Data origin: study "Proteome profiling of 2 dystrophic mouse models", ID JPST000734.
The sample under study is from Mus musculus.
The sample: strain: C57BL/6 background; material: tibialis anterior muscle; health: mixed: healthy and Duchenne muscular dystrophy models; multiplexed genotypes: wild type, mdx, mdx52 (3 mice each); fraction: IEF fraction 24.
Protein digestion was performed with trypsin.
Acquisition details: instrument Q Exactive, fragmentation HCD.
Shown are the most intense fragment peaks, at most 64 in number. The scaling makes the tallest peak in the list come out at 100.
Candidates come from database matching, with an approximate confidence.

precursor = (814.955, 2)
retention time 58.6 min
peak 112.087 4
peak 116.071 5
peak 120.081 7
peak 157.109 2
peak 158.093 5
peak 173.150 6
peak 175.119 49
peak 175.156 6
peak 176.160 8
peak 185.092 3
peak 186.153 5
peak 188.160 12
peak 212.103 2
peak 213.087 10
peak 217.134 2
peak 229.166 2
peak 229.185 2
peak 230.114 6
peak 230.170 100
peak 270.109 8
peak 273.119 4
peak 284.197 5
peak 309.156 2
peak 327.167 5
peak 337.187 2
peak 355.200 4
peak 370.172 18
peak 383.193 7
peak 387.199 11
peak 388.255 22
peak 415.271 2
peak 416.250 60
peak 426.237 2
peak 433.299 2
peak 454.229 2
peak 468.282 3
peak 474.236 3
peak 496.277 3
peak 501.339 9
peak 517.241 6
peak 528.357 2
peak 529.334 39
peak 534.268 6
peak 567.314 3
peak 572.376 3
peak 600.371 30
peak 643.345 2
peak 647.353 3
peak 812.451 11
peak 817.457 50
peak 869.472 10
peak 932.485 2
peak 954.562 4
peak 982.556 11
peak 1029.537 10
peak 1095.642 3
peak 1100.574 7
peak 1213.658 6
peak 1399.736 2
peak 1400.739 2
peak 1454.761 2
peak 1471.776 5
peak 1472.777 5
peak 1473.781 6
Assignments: 175.119 = y(1), 387.199 = y(3), 534.268 = y(4), 647.353 = y(5), 817.457 = y(7), 932.485 = y(8), 1029.537 = y(9), 1100.574 = y(10), 1213.658 = y(11), 416.250 = b(1), 529.334 = b(2), 600.371 = b(3), 812.451 = b(5), 869.472 = b(6), 982.556 = b(7), 1095.642 = b(8), 157.109 = y(1)-H2O, 158.093 = y(1)-NH3, 273.119 = y(2)-NH3, 370.172 = y(3)-NH3, 517.241 = y(4)-NH3, 388.255 = a(1), 501.339 = a(2), 572.376 = a(3), 954.562 = a(7), 185.092 = internal-PD-CO, 213.087 = internal-PD, 270.109 = internal-PDG, 284.197 = internal-GLI, 383.193 = internal-PDGL, 496.277 = internal-PDGLI, 643.345 = internal-PDGLIF, 112.087 = immonium R-NH3, 120.081 = immonium F, 230.170 = tag ion
Call: (+229.16)-WLAPDGLIFPDR - very high, 99%
Mods: a TMT 6/10/11-plex tag on the N-terminus
Theoretical neutral mass: 1627.8925 Da
Explained intensity: 83%
Cleavages seen: 10 of 11
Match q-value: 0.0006
Taxon: Mus musculus
Measured neutral mass: 1627.895 Da
Order not shown by the fragments: P10-D11